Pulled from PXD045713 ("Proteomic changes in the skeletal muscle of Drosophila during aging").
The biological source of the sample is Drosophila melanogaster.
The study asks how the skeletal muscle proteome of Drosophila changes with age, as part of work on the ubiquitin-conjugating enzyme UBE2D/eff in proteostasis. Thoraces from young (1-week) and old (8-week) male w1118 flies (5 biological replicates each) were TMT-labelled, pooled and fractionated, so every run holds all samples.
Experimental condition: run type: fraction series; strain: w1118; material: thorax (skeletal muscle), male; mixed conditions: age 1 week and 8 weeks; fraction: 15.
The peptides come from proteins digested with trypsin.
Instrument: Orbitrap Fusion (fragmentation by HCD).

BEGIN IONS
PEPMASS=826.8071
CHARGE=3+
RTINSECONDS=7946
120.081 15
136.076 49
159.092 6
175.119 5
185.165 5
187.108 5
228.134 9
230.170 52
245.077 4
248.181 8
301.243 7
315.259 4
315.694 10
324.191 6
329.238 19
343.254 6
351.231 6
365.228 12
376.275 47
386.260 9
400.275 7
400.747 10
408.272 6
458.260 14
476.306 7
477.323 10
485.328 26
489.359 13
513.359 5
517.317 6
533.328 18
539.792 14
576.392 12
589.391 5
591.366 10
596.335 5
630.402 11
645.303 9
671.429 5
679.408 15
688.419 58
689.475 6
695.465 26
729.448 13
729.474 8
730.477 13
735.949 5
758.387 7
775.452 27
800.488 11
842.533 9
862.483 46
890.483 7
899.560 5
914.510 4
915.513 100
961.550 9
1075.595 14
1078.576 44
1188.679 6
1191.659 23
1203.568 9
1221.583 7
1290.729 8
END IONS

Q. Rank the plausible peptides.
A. [+229.1629]-VFGPVADYLVINVSSPNTK[+229.1629], confident, 99%

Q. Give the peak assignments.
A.
- 376.275: y1
- 477.323: y2
- 591.366: y3
- 688.419: y4
- 775.452: y5
- 862.483: y6
- 961.550: y7
- 1075.595: y8
- 1188.679: y9
- 329.238: b1
- 476.306: b2
- 533.328: b3
- 729.448: b5
- 800.488: b6
- 915.513: b7
- 1078.576: b8
- 1191.659: b9
- 1290.729: b10
- 301.243: a1
- 187.108: internal VS
- 228.134: internal IN
- 120.081: immonium F
- 136.076: immonium Y
- 230.170: intact tag

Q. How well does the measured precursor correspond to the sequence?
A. The calculated m/z comes out at 826.8051, for an error of +2.4 ppm.